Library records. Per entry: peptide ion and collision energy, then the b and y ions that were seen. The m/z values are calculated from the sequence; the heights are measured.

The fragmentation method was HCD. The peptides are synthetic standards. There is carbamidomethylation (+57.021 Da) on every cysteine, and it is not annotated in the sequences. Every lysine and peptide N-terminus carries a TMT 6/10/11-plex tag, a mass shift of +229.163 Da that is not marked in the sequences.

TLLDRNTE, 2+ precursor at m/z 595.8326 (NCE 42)
148.060 (int. 19) (y_1) | 249.108 (int. 20) (y_2) | 331.218 (int. 56) (b_1) | 414.761 (int. 33) (b_5^2) | 444.302 (int. 91) (b_2) | 471.782 (int. 13) (b_6^2) | 519.252 (int. 89) (y_4) | 522.306 (int. 9) (b_7^2) |
557.386 (int. 59) (b_3) | 634.279 (int. 14) (y_5) | 672.413 (int. 100) (b_4) | 747.363 (int. 18) (y_6) | 860.447 (int. 29) (y_7)

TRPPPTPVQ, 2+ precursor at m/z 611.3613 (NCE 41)
147.076 (int. 100) (y_1) | 246.145 (int. 33) (y_2) | 331.218 (int. 21) (b_1) | 341.216 (int. 76) (b_4^2) | 343.198 (int. 43) (y_3) | 389.742 (int. 46) (b_5^2) | 440.266 (int. 76) (b_6^2) | 444.245 (int. 3) (y_4) |
487.319 (int. 84) (b_2) | 488.793 (int. 90) (b_7^2) | 538.327 (int. 42) (b_8^2) | 541.298 (int. 7) (y_5) | 584.372 (int. 4) (b_3) | 638.351 (int. 42) (y_6) | 681.424 (int. 3) (b_4) | 735.404 (int. 45) (y_7) |
778.477 (int. 4) (b_5) | 879.525 (int. 82) (b_6) | 891.505 (int. 13) (y_8) | 976.578 (int. 4) (b_7) | 1075.646 (int. 6) (b_8)

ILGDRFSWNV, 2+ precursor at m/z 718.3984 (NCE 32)
232.129 (int. 25) (y_2) | 343.254 (int. 82) (b_1) | 392.748 (int. 27) (b_5^2) | 418.208 (int. 5) (y_3) | 456.338 (int. 33) (b_2) | 466.282 (int. 8) (b_6^2) | 509.798 (int. 16) (b_7^2) | 513.360 (int. 6) (b_3) |
602.837 (int. 27) (b_8^2) | 628.387 (int. 65) (b_4) | 659.859 (int. 100) (b_9^2) | 784.488 (int. 3) (b_5) | 808.410 (int. 51) (y_6) | 923.437 (int. 3) (y_7) | 980.458 (int. 26) (y_8) | 1018.588 (int. 3) (b_7) |
1093.542 (int. 53) (y_9) | 1204.668 (int. 5) (b_8)

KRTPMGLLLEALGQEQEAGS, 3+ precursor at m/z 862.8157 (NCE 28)
163.071 (int. 3) (y_2) | 234.108 (int. 7) (y_3) | 363.151 (int. 7) (y_4) | 491.210 (int. 7) (y_5) | 536.839 (int. 3) (b_5^2) | 620.252 (int. 3) (y_6) | 621.891 (int. 7) (b_7^2) | 678.434 (int. 17) (b_8^2) |
734.976 (int. 28) (b_9^2) | 799.497 (int. 48) (b_10^2) | 805.332 (int. 10) (y_8) | 835.015 (int. 72) (b_11^2) | 891.557 (int. 100) (b_12^2) | 920.068 (int. 34) (b_13^2) | 984.097 (int. 62) (b_14^2) | 989.453 (int. 7) (y_10) |
1048.619 (int. 62) (b_15^2) | 1112.648 (int. 38) (b_16^2) | 1177.169 (int. 28) (b_17^2)

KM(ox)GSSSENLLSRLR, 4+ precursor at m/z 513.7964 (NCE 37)
175.119 (int. 72) (y_1) | 266.172 (int. 11) (y_4^2) | 288.203 (int. 17) (y_2) | 294.218 (int. 22) (b_1^2) | 322.714 (int. 11) (y_5^2) | 379.256 (int. 11) (y_6^2) | 436.277 (int. 89) (y_7^2) | 439.762 (int. 6) (b_4^2) |
483.278 (int. 22) (b_5^2) | 500.799 (int. 11) (y_8^2) | 526.794 (int. 28) (b_6^2) | 531.336 (int. 33) (y_4) | 544.315 (int. 17) (y_9^2) | 587.831 (int. 28) (y_10^2) | 588.994 (int. 17) (b_12^3) | 591.315 (int. 72) (b_7^2) |
626.689 (int. 11) (b_13^3) | 631.347 (int. 17) (y_11^2) | 644.420 (int. 28) (y_5) | 648.337 (int. 100) (b_8^2) | 659.857 (int. 50) (y_12^2) | 704.879 (int. 22) (b_9^2) | 733.375 (int. 6) (y_13^2)

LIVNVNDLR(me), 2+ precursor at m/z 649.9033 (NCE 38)
189.135 (int. 24) (y_1) | 302.219 (int. 100) (y_2) | 343.254 (int. 27) (b_1) | 417.246 (int. 1) (y_3) | 456.338 (int. 20) (b_2) | 555.407 (int. 11) (b_3) | 630.357 (int. 1) (y_5) | 669.450 (int. 12) (b_4) |
744.400 (int. 4) (y_6) | 768.518 (int. 4) (b_5) | 843.468 (int. 6) (y_7) | 882.561 (int. 2) (b_6) | 956.552 (int. 7) (y_8) | 997.588 (int. 19) (b_7) | 1110.672 (int. 1) (b_8)

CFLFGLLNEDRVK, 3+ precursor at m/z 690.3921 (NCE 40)
316.226 (int. 69) (y_3^2) | 373.740 (int. 35) (y_4^2) | 376.276 (int. 73) (y_1) | 390.201 (int. 69) (b_1) | 438.261 (int. 6) (y_5^2) | 475.344 (int. 42) (y_2) | 495.283 (int. 4) (y_6^2) | 537.269 (int. 62) (b_2) |
551.825 (int. 7) (y_7^2) | 608.367 (int. 4) (y_8^2) | 631.445 (int. 23) (y_3) | 636.877 (int. 12) (y_9^2) | 650.353 (int. 75) (b_3) | 710.411 (int. 22) (y_10^2) | 746.472 (int. 12) (y_4) | 766.954 (int. 18) (y_11^2) |
797.422 (int. 36) (b_4) | 797.916 (int. 13) (b_11^2) | 840.488 (int. 24) (y_12^2) | 854.443 (int. 100) (b_5) | 875.515 (int. 7) (y_5) | 967.527 (int. 49) (b_6) | 989.558 (int. 18) (y_6) | 1080.611 (int. 10) (b_7) |
1102.642 (int. 24) (y_7) | 1194.654 (int. 7) (b_8) | 1215.726 (int. 9) (y_8) | 1272.747 (int. 34) (y_9) | 1323.697 (int. 6) (b_9) | 1419.816 (int. 27) (y_10) | 1438.724 (int. 8) (b_10) | 1532.900 (int. 8) (y_11) |
1679.968 (int. 4) (y_12)

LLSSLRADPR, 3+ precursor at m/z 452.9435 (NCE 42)
175.119 (int. 50) (y_1) | 272.172 (int. 100) (y_2) | 343.254 (int. 9) (b_1) | 450.297 (int. 10) (b_6^2) | 456.338 (int. 6) (b_2) | 485.816 (int. 2) (b_7^2) | 543.329 (int. 13) (b_8^2) | 630.402 (int. 8) (b_4) |
743.486 (int. 1) (b_5)

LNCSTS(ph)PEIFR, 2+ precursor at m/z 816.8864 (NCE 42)
175.119 (int. 100) (y_1) | 322.187 (int. 34) (y_2) | 343.254 (int. 57) (b_1) | 435.271 (int. 45) (y_3) | 457.297 (int. 36) (b_2) | 564.314 (int. 4) (y_4) | 617.328 (int. 34) (b_3) | 661.367 (int. 82) (y_5) |
704.360 (int. 34) (b_4) | 805.408 (int. 10) (b_5)

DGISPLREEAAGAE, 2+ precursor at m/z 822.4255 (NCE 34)
148.060 (int. 6) (y_1) | 219.098 (int. 2) (y_2) | 276.119 (int. 1) (y_3) | 345.197 (int. 100) (b_1) | 402.219 (int. 3) (b_2) | 484.790 (int. 2) (b_7^2) | 515.303 (int. 5) (b_3) | 602.335 (int. 12) (b_4) |
613.833 (int. 5) (b_9^2) | 649.351 (int. 3) (b_10^2) | 684.870 (int. 2) (b_11^2) | 699.387 (int. 1) (b_5) | 713.380 (int. 3) (b_12^2) | 748.899 (int. 3) (b_13^2) | 812.472 (int. 4) (b_6) | 1042.516 (int. 3) (y_10) |
1129.548 (int. 2) (y_11) | 1299.654 (int. 19) (y_13)

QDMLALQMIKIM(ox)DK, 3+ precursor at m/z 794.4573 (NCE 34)
358.229 (int. 12) (b_1) | 376.276 (int. 100) (y_1) | 473.256 (int. 38) (b_2) | 717.380 (int. 75) (b_4) | 751.422 (int. 12) (y_4) | 815.975 (int. 50) (b_10^2) | 872.517 (int. 88) (b_11^2) | 901.501 (int. 12) (b_6) |
1003.548 (int. 25) (b_13^2)

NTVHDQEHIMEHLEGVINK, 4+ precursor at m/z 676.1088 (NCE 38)
341.198 (int. 7) (b_4^2) | 344.213 (int. 3) (b_1) | 376.276 (int. 40) (y_1) | 398.711 (int. 19) (b_5^2) | 435.225 (int. 6) (b_9^3) | 445.261 (int. 13) (b_2) | 462.740 (int. 15) (b_6^2) | 490.319 (int. 100) (y_2) |
521.919 (int. 8) (b_11^3) | 527.262 (int. 13) (b_7^2) | 544.329 (int. 28) (b_3) | 567.605 (int. 50) (b_12^3) | 595.791 (int. 67) (b_8^2) | 603.403 (int. 76) (y_3) | 605.300 (int. 11) (b_13^3) | 648.314 (int. 22) (b_14^3) |
652.333 (int. 38) (b_9^2) | 667.321 (int. 36) (b_15^3) | 681.388 (int. 12) (b_4) | 702.471 (int. 8) (y_4) | 717.854 (int. 26) (b_10^2) | 759.493 (int. 43) (y_5) | 782.375 (int. 84) (b_11^2) | 796.415 (int. 16) (b_5) |
824.956 (int. 5) (y_12^2) | 850.904 (int. 24) (b_12^2) | 888.535 (int. 33) (y_6) | 924.474 (int. 6) (b_6) | 1053.516 (int. 9) (b_7)

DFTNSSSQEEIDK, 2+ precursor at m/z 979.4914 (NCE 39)
345.197 (int. 57) (b_1) | 376.276 (int. 100) (y_1) | 491.303 (int. 28) (y_2) | 492.266 (int. 20) (b_2) | 593.313 (int. 17) (b_3) | 604.387 (int. 15) (y_3) | 707.356 (int. 19) (b_4) | 733.429 (int. 15) (y_4) |
794.388 (int. 21) (b_5) | 862.472 (int. 9) (y_5) | 881.420 (int. 12) (b_6) | 968.452 (int. 9) (b_7) | 990.531 (int. 4) (y_6) | 1077.562 (int. 10) (y_7) | 1096.511 (int. 9) (b_8) | 1164.595 (int. 9) (y_8) |
1225.553 (int. 13) (b_9) | 1251.627 (int. 6) (y_9) | 1354.596 (int. 14) (b_10) | 1365.670 (int. 3) (y_10) | 1466.717 (int. 4) (y_11) | 1467.680 (int. 4) (b_11) | 1582.707 (int. 8) (b_12) | 1613.786 (int. 5) (y_12)

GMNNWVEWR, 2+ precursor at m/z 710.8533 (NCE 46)
175.119 (int. 65) (y_1) | 287.192 (int. 31) (b_1) | 361.198 (int. 61) (y_2) | 418.232 (int. 22) (b_2) | 490.241 (int. 4) (y_3) | 532.275 (int. 46) (b_3) | 589.309 (int. 5) (y_4) | 646.318 (int. 100) (b_4) |
775.389 (int. 5) (y_5) | 832.397 (int. 17) (b_5) | 889.432 (int. 2) (y_6) | 931.466 (int. 3) (b_6)